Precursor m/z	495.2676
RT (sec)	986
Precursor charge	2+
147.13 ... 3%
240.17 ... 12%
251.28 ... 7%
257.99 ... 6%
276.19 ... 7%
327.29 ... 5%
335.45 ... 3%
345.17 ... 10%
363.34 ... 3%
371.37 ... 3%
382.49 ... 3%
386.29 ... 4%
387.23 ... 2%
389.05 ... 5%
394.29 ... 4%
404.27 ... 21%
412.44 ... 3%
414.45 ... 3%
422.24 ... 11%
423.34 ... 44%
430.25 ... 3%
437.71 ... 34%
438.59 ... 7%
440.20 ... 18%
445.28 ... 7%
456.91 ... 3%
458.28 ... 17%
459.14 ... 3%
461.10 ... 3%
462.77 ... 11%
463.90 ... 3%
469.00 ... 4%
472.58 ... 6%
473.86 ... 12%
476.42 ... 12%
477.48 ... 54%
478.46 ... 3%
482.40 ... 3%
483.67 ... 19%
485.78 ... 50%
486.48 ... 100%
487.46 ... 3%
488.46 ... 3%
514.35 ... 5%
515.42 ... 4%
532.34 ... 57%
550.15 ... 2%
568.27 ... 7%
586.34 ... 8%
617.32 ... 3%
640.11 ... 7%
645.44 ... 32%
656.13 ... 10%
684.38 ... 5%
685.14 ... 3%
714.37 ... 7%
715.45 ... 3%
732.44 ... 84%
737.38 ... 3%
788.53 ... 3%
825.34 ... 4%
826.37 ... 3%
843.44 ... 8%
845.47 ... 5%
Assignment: GSLSIQQEK - 99%
Mods: none; Calculated monoisotopic mass: 988.5189 Da; Precursor error: +1.7 ppm; Matched intensity: 57%; Cleavages seen: 7 of 8; Neutral mass: 988.521 Da; Residues the ladder does not order: G1-S2
Marked peaks: 147.13 is y1 | 240.17 is b3-H2O | 276.19 is y2 | 327.29 is b4-H2O | 345.17 is b4 | 386.29 is y3-H2O | 404.27 is y3 | 423.34 is y7 2+ | 430.25 is a5 | 440.20 is b5-H2O | 458.28 is b5 | 459.14 is b5 13C | 486.48 is p-H2O 2+ | 514.35 is y4-H2O | 532.34 is y4 | 568.27 is b6-H2O | 586.34 is b6 | 645.44 is y5 | 732.44 is y6 | 825.34 is b8-H2O | 843.44 is b8 | 845.47 is y7

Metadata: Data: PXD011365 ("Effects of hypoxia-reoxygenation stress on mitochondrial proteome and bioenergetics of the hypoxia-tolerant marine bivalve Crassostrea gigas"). Species of origin: Magallana gigas. Digestion was done with trypsin. For these spectra the fragmentation method was CID. MS2 resolution: low (0.5 m/z tolerance).